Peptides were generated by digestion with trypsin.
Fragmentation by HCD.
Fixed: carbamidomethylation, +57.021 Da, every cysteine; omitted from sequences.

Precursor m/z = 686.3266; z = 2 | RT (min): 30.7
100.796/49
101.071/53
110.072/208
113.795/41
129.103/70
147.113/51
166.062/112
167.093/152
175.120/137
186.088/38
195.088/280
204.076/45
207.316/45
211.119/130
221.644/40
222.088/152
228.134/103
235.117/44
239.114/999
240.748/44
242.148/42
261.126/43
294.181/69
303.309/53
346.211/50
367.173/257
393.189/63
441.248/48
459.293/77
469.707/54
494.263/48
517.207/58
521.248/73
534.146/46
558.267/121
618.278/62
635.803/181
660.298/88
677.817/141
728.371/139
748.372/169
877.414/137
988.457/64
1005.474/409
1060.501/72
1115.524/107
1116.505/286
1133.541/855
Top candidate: THQQENLQSMR (confidence 0.99)
Formula: C54H90N20O20S
Mass error: +1.9 ppm
Bond coverage: 8 of 10
Measured neutral mass: 1370.639 Da
Stretches of unproven order: N6-L7, S9-M10
Identified fragments: y1+ at 175.120 | y3+ at 393.189 | y4+ at 521.248 | y6+ at 748.372 | y7+ at 877.414 | y8+ at 1005.474 | y9+ at 1133.541 | y10++ at 635.803 | b2+ at 239.114 | b3+ at 367.173 | y8-NH3+ at 988.457 | y9-H2O+ at 1115.524 | y9-NH3+ at 1116.505 | y9-H2O++ at 558.267 | a2+ at 211.119 | p-NH3++ at 677.817 | NL internal at 228.134 | LQ internal at 242.148 | immonium Q at 101.071 | immonium H at 110.072